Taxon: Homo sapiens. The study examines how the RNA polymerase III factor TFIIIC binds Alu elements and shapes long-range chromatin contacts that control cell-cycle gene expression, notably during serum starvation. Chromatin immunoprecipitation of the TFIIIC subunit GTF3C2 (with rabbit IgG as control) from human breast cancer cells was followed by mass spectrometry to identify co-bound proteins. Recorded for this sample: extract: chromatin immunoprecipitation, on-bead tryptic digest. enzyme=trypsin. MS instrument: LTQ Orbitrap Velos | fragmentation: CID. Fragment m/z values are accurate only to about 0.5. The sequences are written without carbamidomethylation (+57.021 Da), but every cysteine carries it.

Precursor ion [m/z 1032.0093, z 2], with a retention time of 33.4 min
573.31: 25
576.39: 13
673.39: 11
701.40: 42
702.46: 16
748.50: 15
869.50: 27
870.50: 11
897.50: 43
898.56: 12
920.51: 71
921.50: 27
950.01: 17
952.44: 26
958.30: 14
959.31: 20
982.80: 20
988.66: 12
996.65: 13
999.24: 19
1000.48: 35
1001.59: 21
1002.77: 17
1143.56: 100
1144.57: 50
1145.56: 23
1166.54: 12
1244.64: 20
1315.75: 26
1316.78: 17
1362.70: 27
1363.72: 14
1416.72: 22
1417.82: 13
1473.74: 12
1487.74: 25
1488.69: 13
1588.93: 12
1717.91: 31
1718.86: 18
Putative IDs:
1) RSLSEQPVMDTATATEQAK (99%)
Monoisotopic mass: 2062.0001 Da
Matched intensity: 74%
Bonds covered: 10 of 18
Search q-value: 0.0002
Annotation: y5 at 576.39; y7 at 748.50; y9 at 920.51; y11 at 1166.54; y13 at 1362.70; b5 at 573.31; b6 at 701.40; b8 at 897.50; b10 at 1143.56; b11 at 1244.64; b12 at 1315.75; b13 at 1416.72; b14 at 1487.74; b15 at 1588.93; b16 at 1717.91; y14-NH3 at 1473.74; a6 at 673.39; a8 at 869.50; b6 13C at 702.46; b8 13C at 898.56; y9 13C at 921.50; b10 13C at 1144.57; b12 13C at 1316.78; y13 13C at 1363.72; b13 13C at 1417.82; b14 13C at 1488.69; b16 13C at 1718.86